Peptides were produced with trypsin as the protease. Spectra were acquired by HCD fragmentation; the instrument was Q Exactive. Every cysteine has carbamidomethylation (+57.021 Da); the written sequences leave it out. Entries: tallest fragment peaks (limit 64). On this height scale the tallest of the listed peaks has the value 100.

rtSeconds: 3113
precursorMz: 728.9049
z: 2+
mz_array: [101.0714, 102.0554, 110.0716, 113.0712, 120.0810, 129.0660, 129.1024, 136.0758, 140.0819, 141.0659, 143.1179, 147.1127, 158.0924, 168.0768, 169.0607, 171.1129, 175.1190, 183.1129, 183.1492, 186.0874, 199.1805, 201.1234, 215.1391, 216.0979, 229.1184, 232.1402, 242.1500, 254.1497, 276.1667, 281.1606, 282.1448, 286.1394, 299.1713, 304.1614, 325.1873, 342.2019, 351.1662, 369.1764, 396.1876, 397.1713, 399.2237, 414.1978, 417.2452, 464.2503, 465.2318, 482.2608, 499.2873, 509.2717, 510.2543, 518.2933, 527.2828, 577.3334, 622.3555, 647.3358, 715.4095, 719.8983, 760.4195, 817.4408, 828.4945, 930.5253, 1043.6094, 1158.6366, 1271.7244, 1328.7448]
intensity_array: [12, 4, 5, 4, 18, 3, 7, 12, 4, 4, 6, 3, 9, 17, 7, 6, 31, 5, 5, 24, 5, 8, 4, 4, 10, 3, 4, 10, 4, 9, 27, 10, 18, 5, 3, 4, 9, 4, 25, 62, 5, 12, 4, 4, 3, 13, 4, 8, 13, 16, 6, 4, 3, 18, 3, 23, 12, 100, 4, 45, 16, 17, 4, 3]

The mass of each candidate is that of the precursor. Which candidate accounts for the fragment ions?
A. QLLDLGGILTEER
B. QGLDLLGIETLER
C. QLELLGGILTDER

Option B, QGLDLLGIETLER. b and y ions matched to peaks: 7 for A, 16 for B and 4 for C.

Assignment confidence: 99%
Matched peaks:
  101.0714 a1
  102.0554 immonium E
  143.1179 internal GL-CO
  158.0924 a2
  168.0768 b2-H2O
  169.0607 b2-NH3
  171.1129 internal GL
  175.1190 y1
  186.0874 b2
  201.1234 internal LD-CO
  215.1391 internal TL
  229.1184 internal LD
  281.1606 b3-H2O
  282.1448 b3-NH3
  286.1394 internal GLD
  299.1713 b3
  304.1614 y2
  342.2019 internal LDL
  396.1876 b4-H2O
  397.1713 b4-NH3
  399.2237 internal GLDL
  414.1978 b4
  417.2452 y3
  499.2873 a5
  509.2717 b5-H2O
  510.2543 b5-NH3
  518.2933 y4
  527.2828 b5
  622.3555 b6-H2O
  647.3358 y5
  719.8983 precursor-H2O^2
  760.4195 y6
  817.4408 y7
  930.5253 y8
  1043.6094 y9
  1158.6366 y10
  1271.7244 y11
  1328.7448 y12